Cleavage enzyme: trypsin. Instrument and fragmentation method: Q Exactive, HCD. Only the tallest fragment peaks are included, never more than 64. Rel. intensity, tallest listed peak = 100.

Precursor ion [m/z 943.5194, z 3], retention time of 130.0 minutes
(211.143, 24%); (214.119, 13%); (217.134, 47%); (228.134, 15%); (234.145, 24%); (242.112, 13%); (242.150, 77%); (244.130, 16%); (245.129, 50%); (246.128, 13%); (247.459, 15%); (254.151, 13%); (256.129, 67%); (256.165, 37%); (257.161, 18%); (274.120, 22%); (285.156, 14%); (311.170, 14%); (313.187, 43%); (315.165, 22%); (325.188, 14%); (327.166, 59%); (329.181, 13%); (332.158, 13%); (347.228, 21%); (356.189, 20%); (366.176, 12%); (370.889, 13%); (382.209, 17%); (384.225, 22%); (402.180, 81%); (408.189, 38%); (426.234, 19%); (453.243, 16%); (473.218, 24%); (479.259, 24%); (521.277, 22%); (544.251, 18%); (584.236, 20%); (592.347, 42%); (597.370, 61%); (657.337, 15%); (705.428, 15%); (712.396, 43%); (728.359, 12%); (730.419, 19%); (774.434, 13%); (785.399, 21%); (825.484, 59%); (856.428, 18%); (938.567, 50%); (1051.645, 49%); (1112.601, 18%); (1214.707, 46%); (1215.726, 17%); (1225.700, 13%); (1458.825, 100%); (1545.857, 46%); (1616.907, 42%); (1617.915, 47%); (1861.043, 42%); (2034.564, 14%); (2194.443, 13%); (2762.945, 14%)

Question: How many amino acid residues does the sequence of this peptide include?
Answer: It contains 26 residues.

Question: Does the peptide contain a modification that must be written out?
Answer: Yes, as follows: carbamidomethylation on C5.

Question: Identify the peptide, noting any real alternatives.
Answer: AAIQC(cam)LQALSGVASPFYLIIDHLISK (firm)

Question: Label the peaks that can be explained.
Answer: internal-GVA = 228.134, y2 = 234.145, internal-SGV = 244.130, internal-ASP = 256.129, b3 = 256.165, internal-AIQ = 313.187, internal-SGVA = 315.165, internal-ALSG = 329.181, internal-SPF = 332.158, y3 = 347.228, internal-IDH = 366.176, b4 = 384.225, internal-IQC(cam) = 402.180, internal-PFY = 408.189, internal-AIQC(cam) = 473.218, internal-IIDH = 479.259, internal-PFYL = 521.277, b5 = 544.251, y5 = 597.370, b6 = 657.337, y6 = 712.396, b7 = 785.399, y7 = 825.484, b8 = 856.428, y8 = 938.567, y9 = 1051.645, y10 = 1214.707, y12 = 1458.825, y13 = 1545.857, y14 = 1616.907, y14 iso1 = 1617.915